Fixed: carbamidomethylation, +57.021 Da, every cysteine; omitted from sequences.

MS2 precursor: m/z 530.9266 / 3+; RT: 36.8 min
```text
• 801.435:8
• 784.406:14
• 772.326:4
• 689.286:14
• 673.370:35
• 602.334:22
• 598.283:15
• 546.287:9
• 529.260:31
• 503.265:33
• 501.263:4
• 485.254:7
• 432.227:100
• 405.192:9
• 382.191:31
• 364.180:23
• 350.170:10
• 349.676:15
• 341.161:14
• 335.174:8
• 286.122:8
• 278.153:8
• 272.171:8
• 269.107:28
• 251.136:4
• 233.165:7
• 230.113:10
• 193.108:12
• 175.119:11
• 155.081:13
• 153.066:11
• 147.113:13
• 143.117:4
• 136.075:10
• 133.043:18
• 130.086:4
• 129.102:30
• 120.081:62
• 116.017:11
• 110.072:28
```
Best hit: HMLFCTQAVAPGMK
Conf.: 0.99
Could also be: none close
Mods: only the fixed ones
Formula: C69H111N19O18S3
Calculated mass: 1589.7517 Da
Explained intensity: 78%
Cleavages seen: 12 of 13
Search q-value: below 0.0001
Observed mass: 1589.758 Da
Matched peaks:
| m/z | ion |
|---|---|
| 110.072 | imm H |
| 120.081 | imm F |
| 129.102 | y1-H2O+ |
| 130.086 | y1-NH3+ |
| 133.043 | imm C(cam) |
| 147.113 | y1+ |
| 155.081 | int. PG |
| 230.113 | int. TQ |
| 269.107 | b2+ |
| 278.153 | y2+ |
| 286.122 | int. PGM |
| 335.174 | y3+ |
| 364.180 | b3-H2O+ |
| 382.191 | b3+ |
| 432.227 | y4+ |
| 501.263 | a4+ |
| 503.265 | y5+ |
| 529.260 | b4+ |
| 602.334 | y6+ |
| 673.370 | y7+ |
| 689.286 | b5+ |
| 772.326 | b6-H2O+ |
| 784.406 | y8-NH3+ |
| 801.435 | y8+ |

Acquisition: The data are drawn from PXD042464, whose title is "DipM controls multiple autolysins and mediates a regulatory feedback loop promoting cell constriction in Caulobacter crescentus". Sample from Caulobacter vibrioides. Sample details: strain: NA1000 derivative; material: cells; extract: anti-FLAG co-immunoprecipitation after formaldehyde crosslinking. The peptides come from proteins digested with trypsin. Instrument: Q Exactive Plus (fragmentation by HCD).